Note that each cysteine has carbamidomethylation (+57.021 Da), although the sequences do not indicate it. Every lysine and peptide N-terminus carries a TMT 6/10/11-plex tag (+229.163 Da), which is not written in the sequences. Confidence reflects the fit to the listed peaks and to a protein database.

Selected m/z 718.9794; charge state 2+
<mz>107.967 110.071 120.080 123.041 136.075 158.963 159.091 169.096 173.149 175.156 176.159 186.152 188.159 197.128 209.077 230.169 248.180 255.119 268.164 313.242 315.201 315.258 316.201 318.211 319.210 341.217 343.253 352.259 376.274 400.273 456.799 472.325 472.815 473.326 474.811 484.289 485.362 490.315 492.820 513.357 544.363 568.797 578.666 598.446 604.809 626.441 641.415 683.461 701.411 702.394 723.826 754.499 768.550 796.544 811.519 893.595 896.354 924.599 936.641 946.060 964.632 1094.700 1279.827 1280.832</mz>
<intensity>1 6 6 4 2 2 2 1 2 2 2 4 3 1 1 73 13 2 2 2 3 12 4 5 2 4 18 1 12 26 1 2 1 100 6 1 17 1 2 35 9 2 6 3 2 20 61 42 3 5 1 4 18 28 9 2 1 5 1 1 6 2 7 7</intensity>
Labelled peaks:
376.274 y1
473.326 y2
544.363 y3
641.415 y4
754.499 y5
811.519 y6
924.599 y7
1094.700 y9
343.253 b1
400.273 b2
513.357 b3
626.441 b4
683.461 b5
796.544 b6
893.595 b7
964.632 b8
315.258 a1
485.362 a3
598.446 a4
768.550 a6
936.641 a8
169.096 internal-PA
268.164 internal-GLP
341.217 internal-GLLG
230.169 tag ion
Top candidate: LGLLGLPAPK
Certainty: 0.99
Alternative assignments: none close
Modified residues: only the fixed ones
Chemical formula: C63[13C]8H123N13[15N]2O15
Calculated monoisotopic mass: 1435.9532 Da
Matched intensity: 81%
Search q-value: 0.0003
Protein's organism: Mus musculus
Residues the ladder does not order: none

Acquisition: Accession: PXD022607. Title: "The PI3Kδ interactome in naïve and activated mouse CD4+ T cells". Source organism: Mus musculus. Experimental condition: material: CD4+ T cell blasts; extract: streptavidin affinity purification; mixed: p110δ-AviTag vs control pull-down, unstimulated vs TCR-stimulated. Protease: trypsin. Spectra were acquired by HCD fragmentation; the instrument was Q Exactive Plus.